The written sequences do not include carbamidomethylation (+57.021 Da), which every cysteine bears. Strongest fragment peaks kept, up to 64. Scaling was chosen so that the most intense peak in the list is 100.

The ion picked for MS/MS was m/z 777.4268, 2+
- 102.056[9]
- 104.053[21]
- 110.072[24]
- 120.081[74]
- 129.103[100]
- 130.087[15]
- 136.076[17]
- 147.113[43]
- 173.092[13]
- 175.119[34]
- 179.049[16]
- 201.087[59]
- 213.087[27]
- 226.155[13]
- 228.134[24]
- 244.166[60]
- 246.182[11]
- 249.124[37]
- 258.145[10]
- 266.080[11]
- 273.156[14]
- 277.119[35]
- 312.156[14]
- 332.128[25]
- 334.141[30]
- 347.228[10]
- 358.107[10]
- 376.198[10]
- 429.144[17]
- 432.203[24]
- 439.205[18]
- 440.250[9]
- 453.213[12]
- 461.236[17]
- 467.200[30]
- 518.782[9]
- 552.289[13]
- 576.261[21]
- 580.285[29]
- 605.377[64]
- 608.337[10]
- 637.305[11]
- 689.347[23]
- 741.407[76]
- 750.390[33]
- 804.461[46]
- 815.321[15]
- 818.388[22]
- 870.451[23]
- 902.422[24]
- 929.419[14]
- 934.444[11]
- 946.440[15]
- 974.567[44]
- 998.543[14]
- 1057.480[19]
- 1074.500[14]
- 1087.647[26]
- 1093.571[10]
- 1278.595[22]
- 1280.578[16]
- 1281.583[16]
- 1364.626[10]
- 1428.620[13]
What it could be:
#1 GGNTHLGLPVFNTVK - 99%
Explained intensity: 35%
From protein: Succinate--CoA ligase [ADP/GDP-forming] subunit alpha, mitochondrial (LOC116307395, A0A6P8J9G9)
Location: 75-89
Neutral mass: 1552.839 Da
Explained peaks: {"110.072": "immonium H", "120.081": "immonium F", "129.103": "y1-H2O", "130.087": "y1-NH3", "147.113": "y1", "246.182": "y2", "347.228": "y3", "439.205": "a5", "467.200": "b5", "552.289": "a6", "580.285": "b6", "608.337": "y5", "637.305": "b7", "750.390": "b8", "804.461": "y7", "974.567": "y9", "1087.647": "y10", "1093.571": "b11"}

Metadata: Sample from Actinia fragacea. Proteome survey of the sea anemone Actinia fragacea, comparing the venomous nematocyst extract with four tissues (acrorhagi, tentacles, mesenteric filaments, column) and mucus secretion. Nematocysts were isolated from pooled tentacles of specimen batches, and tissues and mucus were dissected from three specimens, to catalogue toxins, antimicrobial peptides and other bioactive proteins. Recorded for this sample: extract: SDT buffer protein extract, trypsin digest. Digestion enzyme: trypsin. These are HCD spectra acquired on Q Exactive HF.